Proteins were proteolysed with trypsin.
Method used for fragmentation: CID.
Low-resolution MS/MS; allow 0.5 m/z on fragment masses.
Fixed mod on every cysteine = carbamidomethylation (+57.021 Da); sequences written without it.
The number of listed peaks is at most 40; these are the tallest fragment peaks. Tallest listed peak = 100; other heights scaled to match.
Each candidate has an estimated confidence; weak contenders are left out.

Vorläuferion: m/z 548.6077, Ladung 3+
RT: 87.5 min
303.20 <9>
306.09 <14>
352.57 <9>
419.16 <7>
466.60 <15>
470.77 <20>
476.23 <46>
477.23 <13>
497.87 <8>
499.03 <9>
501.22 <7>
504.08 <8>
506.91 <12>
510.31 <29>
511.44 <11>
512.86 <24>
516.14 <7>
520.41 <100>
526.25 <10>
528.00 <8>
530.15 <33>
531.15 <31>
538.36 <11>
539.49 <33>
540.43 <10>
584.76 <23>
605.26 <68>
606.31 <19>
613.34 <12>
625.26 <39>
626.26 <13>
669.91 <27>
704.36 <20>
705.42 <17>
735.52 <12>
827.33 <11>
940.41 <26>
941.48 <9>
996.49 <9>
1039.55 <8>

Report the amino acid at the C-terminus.
Residue: arginine (R).

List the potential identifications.
SFQYVSDLVEGLMR
Certainty: 99%
Other possibilities: none found

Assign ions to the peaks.
* 306.09 = y2
* 419.16 = y3
* 476.23 = y4
* 605.26 = y5
* 303.20 = y5²⁺
* 704.36 = y6
* 466.60 = y8²⁺
* 510.31 = y9²⁺
* 526.25 = b4
* 625.26 = b5
* 827.33 = b7
* 940.41 = b8
* 470.77 = b8²⁺
* 1039.55 = b9
* 520.41 = b9²⁺
* 584.76 = b10²⁺
* 613.34 = b11²⁺
* 669.91 = b12²⁺
* 735.52 = b13²⁺
* 501.22 = y9-H2O²⁺
* 477.23 = y4 M+1
* 606.31 = y5 M+1
* 626.26 = b5 M+1
* 941.48 = b8 M+1

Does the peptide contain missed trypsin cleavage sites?
No site was missed.

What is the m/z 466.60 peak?
m/z 466.60 corresponds to y8²⁺, i.e. the last 8 residues (DLVEGLMR), charge 2+.